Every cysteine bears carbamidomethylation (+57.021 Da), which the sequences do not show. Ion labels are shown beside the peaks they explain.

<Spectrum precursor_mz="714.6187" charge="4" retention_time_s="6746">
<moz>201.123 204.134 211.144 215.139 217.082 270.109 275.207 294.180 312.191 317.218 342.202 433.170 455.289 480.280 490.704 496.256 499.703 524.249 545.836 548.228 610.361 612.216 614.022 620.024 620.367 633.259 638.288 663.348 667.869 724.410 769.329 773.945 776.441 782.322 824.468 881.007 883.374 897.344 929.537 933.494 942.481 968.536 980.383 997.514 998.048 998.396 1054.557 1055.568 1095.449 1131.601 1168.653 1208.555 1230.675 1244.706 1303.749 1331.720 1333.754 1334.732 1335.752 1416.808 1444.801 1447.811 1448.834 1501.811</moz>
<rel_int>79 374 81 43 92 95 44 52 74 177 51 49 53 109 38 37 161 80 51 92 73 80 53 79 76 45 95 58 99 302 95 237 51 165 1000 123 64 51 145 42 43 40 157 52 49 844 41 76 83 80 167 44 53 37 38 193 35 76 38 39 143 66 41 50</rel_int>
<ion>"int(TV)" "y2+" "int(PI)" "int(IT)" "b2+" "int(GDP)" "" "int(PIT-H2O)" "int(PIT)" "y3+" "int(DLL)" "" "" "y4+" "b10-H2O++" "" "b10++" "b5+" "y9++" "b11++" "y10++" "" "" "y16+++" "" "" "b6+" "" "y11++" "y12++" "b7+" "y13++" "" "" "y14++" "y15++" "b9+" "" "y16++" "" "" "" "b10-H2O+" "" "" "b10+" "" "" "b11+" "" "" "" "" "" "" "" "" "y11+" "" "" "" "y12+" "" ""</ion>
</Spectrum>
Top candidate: TDGLHNMGGDPITVIDEIRDLLYIGK (0.99)
Mass error: -2.7 ppm
Explained intensity: 72%
Precursor neutral mass: 2854.446 Da

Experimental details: Species of origin: Homo sapiens. Sample conditions: material: lung tissue; clinical group: adjacent non-malignant lung tissue; method: nanoLC-MS/MS, Q Exactive Plus, data-dependent, label-free. Fragmentation used: HCD.